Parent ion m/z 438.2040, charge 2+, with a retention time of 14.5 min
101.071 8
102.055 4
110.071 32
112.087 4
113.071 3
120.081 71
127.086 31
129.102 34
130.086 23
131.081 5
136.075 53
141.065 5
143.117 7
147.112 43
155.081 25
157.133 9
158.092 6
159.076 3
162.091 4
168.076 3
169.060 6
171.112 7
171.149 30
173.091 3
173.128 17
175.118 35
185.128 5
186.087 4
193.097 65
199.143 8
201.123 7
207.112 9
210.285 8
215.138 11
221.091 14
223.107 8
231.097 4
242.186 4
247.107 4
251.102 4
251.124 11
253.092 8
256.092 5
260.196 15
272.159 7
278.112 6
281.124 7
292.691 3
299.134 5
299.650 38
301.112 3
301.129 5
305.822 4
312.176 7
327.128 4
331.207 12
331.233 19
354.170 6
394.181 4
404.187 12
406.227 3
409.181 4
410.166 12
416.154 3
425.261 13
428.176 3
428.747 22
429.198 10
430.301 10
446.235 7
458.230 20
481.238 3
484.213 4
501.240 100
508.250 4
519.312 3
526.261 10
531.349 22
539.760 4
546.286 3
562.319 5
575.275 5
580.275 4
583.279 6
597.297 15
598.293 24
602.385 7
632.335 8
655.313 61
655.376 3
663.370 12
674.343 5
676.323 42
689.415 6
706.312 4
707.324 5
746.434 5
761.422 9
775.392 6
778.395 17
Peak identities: 175.118 y1 +R, 404.187 y4 +GGD, 501.240 y5 +P, 251.124 y5(2+), 598.293 y6 +P, 299.650 y6(2+), 655.313 y7 +G, 221.091 b2 +GY, 278.112 b3 +G, 158.092 y1-NH3, 484.213 y5-NH3, 193.097 a2, 429.198 parent-H2O(2+), 327.128 int(PGGD), 112.087 imm. R-NH3, 136.075 imm. Y
Possible peptides:
- GYGPPGGDR | 98%
Mods: none; Chemical formula: C37H54N12O13; Calculated monoisotopic mass: 874.3933 Da; Precursor error: +0.1 ppm; Measured neutral mass: 874.393 Da

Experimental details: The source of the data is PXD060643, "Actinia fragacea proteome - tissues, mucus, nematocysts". The sample is from Actinia fragacea. Sample conditions: extract: SDT buffer protein extract, trypsin digest. The sample was digested using trypsin. The fragmentation method was HCD, and the measurements were made on Q Exactive HF.